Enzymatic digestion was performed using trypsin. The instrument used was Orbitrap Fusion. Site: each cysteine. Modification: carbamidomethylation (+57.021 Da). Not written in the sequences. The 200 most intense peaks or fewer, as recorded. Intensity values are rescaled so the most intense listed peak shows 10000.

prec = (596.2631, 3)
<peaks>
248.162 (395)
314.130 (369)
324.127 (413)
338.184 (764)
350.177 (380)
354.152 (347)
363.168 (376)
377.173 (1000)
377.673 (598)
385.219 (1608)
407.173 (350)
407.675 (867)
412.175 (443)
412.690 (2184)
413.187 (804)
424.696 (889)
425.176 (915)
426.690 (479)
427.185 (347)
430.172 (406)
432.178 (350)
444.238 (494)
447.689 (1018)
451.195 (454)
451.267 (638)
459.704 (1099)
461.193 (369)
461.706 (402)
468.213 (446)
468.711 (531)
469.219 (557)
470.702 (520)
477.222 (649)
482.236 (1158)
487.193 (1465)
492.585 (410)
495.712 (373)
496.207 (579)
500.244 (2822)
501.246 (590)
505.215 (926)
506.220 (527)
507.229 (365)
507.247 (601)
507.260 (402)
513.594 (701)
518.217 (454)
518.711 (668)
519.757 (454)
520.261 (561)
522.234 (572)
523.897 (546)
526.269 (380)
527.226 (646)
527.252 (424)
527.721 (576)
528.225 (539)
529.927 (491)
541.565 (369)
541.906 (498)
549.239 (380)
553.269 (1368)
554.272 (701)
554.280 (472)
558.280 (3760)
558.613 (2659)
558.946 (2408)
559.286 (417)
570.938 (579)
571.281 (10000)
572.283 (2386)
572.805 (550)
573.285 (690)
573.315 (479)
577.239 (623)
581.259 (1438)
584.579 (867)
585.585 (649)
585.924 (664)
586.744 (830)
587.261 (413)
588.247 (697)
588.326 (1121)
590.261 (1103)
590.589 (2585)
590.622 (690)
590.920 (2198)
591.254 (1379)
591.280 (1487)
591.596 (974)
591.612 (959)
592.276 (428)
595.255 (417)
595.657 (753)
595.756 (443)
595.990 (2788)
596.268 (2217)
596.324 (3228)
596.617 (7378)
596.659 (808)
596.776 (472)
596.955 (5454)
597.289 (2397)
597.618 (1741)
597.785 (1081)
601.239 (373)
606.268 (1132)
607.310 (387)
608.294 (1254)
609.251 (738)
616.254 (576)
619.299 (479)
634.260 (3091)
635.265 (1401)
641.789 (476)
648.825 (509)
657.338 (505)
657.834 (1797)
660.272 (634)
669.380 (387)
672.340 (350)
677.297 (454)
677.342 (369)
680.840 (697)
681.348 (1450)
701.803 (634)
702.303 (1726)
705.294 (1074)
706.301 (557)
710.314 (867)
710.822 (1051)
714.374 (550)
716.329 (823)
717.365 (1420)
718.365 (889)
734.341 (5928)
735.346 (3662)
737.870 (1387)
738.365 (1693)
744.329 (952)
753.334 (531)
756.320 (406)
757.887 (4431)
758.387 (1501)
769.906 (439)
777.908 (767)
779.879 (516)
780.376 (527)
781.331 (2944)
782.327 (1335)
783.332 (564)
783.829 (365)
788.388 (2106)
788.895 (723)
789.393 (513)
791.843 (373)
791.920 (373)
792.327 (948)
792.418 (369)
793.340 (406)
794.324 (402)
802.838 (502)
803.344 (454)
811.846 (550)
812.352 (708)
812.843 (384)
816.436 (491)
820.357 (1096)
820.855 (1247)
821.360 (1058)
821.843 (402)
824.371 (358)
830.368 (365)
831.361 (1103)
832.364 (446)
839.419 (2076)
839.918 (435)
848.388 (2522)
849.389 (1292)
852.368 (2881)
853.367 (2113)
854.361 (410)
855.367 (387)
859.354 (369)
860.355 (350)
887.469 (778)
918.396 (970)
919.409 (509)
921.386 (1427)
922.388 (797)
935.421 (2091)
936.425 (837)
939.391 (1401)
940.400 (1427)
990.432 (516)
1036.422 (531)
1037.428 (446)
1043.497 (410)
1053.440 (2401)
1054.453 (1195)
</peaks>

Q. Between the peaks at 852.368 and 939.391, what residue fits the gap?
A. Subtraction gives 87.023, which matches the residue mass of serine (S) (87.032).

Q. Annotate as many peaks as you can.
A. 248.162 (y2 +TK) | 385.219 (y3 +H) | 500.244 (y4 +D) | 571.281 (y5 +A) | 734.341 (y6 +Y) | 848.388 (y7 +N) | 424.696 (y7++) | 935.421 (y8 +S) | 468.213 (y8++) | 641.789 (y11++ +EFA) | 710.314 (y12++ +H) | 791.843 (y13++ +Y) | 820.357 (y14++ +G) | 505.215 (b4) | 634.260 (b5 +E) | 781.331 (b6 +F) | 852.368 (b7 +A) | 426.690 (b7++) | 939.391 (b8 +S) | 1053.440 (b9 +N) | 527.226 (b9++) | 820.855 (b14++) | 482.236 (y4-H2O) | 553.269 (y5-H2O) | 716.329 (y6-H2O) | 830.368 (y7-H2O) | 831.361 (y7-NH3) | 918.396 (y8-NH3) | 459.704 (y8-NH3++) | 701.803 (y12-NH3++) | 616.254 (b5-H2O) | 921.386 (b8-H2O) | 461.193 (b8-H2O++) | 1036.422 (b9-NH3) | 518.217 (b9-H2O++) | 518.711 (b9-NH3++) | 811.846 (b14-H2O++) | 477.222 (a4) | 606.268 (a5) | 753.334 (a6) | 824.371 (a7) | 590.261 (prec-H2O+++) | 590.589 (prec-NH3+++) | 596.268 (prec+++) | 324.127 (int. ADH) | 425.176 (int. ADHT) | 430.172 (int. YHE) | 487.193 (int. GYHE) | 577.239 (int. YHEF) | 468.711 (y8++ isotope) | 501.246 (y4 isotope) | 506.220 (b4 isotope) | 554.272 (y5-H2O isotope) | 572.283 (y5 isotope) | 573.285 (y5 2nd isotope) | 590.920 (prec-NH3+++ isotope) | 591.254 (prec-NH3+++ 2nd isotope) | 635.265 (b5 isotope) | 735.346 (y6 isotope) | 782.327 (b6 isotope) | 783.332 (b6 2nd isotope) | 812.352 (b14-H2O++ isotope) | 821.360 (b14++ isotope) | 832.364 (y7-NH3 isotope) | 849.389 (y7 isotope) | 853.367 (b7 isotope) | 922.388 (b8-H2O isotope) | 936.425 (y8 isotope) | 940.400 (b8 isotope) | 1037.428 (b9-NH3 isotope)

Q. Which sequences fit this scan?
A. FGYHEFASNYADHTK
Certainty: 0.99
Probable co-eluting peptide: DPTNSEKEAVEHIYR (3+, m/z 596.62): 338.184 (y2) | 451.267 (y3) | 588.326 (y4) | 717.365 (y5) | 816.436 (y6) | 887.469 (y7)